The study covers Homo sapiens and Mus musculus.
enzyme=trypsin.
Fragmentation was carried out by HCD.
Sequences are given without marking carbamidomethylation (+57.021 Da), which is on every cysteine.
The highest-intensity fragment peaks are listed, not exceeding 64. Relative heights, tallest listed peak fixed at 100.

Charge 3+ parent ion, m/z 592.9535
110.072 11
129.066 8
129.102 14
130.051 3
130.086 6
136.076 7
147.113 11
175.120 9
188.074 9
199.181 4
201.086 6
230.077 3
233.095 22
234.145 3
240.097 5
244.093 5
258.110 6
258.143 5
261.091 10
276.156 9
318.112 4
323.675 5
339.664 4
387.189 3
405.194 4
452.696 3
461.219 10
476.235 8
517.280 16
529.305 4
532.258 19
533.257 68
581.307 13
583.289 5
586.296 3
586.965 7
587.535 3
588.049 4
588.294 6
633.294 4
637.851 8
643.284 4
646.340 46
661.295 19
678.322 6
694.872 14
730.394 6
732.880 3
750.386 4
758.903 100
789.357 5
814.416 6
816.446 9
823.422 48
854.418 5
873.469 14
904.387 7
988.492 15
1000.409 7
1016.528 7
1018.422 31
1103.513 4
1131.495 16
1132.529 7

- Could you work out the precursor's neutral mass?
  1775.839 Da; that is (m/z − 1.00728) times 3.

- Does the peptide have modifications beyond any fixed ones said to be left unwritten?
  None to report.

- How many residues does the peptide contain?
  A total of 18 residues.

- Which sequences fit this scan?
  KGSGMAEQDGGLIGAEEK
Confidence: very strong

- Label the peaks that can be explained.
  y5 533.257 | y6 646.340 | b11 1018.422 | b7 661.295 | b6 532.258 | y10 988.492 | y9 873.469 | y1-H2O 129.102 | y1 147.113 | b5 461.219 | y2 276.156 | y8 816.446 | y4 476.235 | GA internal 129.066 | b11-H2O 1000.409 | b9 904.387 | y1-NH3 130.086 | AE internal 201.086 | EQ internal 258.110 | b15-NH3^2 678.322 | EQ-H2O internal 240.097 | b8 789.357 | QD internal 244.093 | y2-H2O 258.143 | y6^2 323.675 | b7-H2O 643.284 | y3 405.194 | y3-H2O 387.189 | DGG internal 230.077 | b9^2 452.696

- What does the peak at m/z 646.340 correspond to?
  The identity of the m/z 646.340 peak is y6: the last 6 residues (IGAEEK), charge 1+.